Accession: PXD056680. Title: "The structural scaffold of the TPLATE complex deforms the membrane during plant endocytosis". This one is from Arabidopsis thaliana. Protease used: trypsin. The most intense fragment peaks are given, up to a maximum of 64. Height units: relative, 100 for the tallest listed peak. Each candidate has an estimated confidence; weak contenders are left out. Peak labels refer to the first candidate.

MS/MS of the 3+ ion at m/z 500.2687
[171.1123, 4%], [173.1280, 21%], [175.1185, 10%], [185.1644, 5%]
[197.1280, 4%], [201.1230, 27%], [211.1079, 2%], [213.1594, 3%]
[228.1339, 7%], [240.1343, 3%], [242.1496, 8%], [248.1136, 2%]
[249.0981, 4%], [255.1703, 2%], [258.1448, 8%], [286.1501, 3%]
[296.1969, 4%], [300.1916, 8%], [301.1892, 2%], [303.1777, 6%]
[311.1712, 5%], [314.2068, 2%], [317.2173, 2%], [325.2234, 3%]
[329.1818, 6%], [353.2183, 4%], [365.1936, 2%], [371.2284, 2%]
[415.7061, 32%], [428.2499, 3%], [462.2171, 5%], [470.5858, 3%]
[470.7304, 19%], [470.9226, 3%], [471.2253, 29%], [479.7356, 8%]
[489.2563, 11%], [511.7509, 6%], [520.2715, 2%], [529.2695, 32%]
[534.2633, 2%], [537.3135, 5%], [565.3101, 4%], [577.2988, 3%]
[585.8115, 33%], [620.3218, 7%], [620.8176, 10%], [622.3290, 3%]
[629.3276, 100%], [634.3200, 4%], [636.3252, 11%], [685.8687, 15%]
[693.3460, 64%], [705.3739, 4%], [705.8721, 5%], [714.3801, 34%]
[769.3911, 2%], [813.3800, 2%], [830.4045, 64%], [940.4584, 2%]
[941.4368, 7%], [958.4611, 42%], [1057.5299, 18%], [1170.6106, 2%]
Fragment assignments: 171.1123 [GL internal], 173.1280 [LS-CO internal], 175.1185 [y1], 185.1644 [LV-CO internal], 201.1230 [LS internal], 213.1594 [LV internal], 228.1339 [VQ internal], 240.1343 [GLS-H2O internal], 242.1496 [b3], 258.1448 [GLS internal], 286.1501 [y2-NH3], 296.1969 [LSL-H2O internal], 300.1916 [SLV internal], 301.1892 [a4], 303.1777 [y2], 311.1712 [b4-H2O], 314.2068 [LSL internal], 329.1818 [b4], 365.1936 [VQH internal], 371.2284 [GLSL internal], 415.7061 [y6²⁺], 428.2499 [SLVQ internal], 471.2253 [y7-NH3²⁺], 479.7356 [y7²⁺], 489.2563 [y3], 529.2695 [y8²⁺], 577.2988 [y9-NH3²⁺], 585.8115 [y9²⁺], 620.3218 [y10-H2O²⁺], 620.8176 [y10-NH3²⁺], 629.3276 [y10²⁺], 636.3252 [y4], 685.8687 [y11²⁺], 693.3460 [y5], 705.3739 [y12-H2O²⁺], 705.8721 [y12-NH3²⁺], 714.3801 [y12²⁺], 813.3800 [y6-NH3], 830.4045 [y6], 941.4368 [y7-NH3], 958.4611 [y7], 1057.5299 [y8], 1170.6106 [y9]
Proposed sequence: AGLSLVQHGFWQR (prob. 99%)
Modifications: none
Calculated mass: 1497.7841 Da
Precursor mass error: +0.1 ppm
Share of listed intensity explained: 89%
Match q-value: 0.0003